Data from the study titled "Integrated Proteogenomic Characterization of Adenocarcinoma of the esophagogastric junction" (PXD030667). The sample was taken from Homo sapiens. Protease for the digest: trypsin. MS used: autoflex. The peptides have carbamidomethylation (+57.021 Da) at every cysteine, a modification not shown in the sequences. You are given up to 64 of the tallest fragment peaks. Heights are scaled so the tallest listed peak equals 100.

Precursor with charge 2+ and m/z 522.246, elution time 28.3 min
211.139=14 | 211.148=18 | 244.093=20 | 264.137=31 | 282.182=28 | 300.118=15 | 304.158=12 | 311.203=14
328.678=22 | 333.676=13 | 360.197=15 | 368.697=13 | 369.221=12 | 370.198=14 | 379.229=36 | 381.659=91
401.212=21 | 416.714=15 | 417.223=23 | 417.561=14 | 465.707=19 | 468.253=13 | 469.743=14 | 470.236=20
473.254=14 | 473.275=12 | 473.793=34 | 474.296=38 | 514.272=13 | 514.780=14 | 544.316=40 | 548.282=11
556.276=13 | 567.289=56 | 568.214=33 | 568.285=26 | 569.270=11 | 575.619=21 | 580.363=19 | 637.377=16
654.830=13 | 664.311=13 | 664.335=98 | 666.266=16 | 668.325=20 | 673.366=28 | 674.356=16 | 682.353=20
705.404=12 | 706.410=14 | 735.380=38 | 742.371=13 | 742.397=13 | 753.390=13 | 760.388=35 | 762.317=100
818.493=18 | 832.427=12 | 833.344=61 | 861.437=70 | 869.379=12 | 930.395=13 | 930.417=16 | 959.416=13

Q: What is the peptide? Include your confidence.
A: LPAPPS(+79.97)PER
Confidence: 99%

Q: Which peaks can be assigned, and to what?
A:
ion	m/z
b3	282.182
y2	304.158
b4	379.229
y6(2+)	381.659
y3	401.212
y8-98(2+)	416.714
y8(2+)	465.707
y4-98	470.236
p-98(2+)	473.254
y5-98	567.289
y4	568.214
y6-98	664.335
y7-98	735.380
y6	762.317
y8-98	832.427
y7	833.344
b8	869.379
y8	930.417